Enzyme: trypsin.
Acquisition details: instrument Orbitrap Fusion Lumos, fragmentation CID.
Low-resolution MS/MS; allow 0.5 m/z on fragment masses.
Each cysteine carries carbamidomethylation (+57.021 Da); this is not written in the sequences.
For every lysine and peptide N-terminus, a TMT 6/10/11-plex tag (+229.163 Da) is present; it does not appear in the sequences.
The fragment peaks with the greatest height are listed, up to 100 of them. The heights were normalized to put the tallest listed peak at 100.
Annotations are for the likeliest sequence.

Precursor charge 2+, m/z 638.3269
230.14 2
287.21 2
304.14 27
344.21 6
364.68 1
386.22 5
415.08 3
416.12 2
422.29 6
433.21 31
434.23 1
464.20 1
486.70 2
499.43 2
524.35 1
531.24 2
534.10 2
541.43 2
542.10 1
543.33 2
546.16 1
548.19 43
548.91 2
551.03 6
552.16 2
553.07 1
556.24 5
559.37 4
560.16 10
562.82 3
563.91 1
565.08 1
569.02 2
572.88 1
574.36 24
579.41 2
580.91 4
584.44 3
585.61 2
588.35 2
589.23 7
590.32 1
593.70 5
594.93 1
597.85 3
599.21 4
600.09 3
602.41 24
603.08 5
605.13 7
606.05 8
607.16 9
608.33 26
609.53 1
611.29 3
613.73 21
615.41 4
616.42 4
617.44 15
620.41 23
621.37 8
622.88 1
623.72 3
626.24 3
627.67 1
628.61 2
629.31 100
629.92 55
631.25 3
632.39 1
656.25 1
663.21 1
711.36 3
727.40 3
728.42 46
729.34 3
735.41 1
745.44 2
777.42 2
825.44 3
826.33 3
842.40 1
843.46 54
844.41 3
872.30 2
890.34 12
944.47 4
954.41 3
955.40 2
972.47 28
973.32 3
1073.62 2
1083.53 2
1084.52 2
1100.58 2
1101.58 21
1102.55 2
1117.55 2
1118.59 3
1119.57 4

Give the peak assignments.
304.14 y2 +ER; 433.21 y3 +E; 548.19 y4 +D; 777.42 y7 +GGD; 890.34 y8 +L; 386.22 b1 +R; 499.43 b2 +L; 556.24 b3 +G; 728.42 b5 +GD; 843.46 b6 +D; 972.47 b7 +E; 1101.58 b8 +E; 531.24 y4-NH3; 711.36 b5-NH3; 825.44 b6-H2O; 826.33 b6-NH3; 954.41 b7-H2O; 1083.53 b8-H2O; 944.47 a7; 629.31 p-H2O²⁺; 434.23 y3 13C; 729.34 b5 13C; 844.41 b6 13C; 973.32 b7 13C; 1102.55 b8 13C

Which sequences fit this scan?
#1 RLGGDDEER (secure)

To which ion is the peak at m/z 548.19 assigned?
That peak, m/z 548.19, is y4: the last 4 residues (DEER), charge 1+.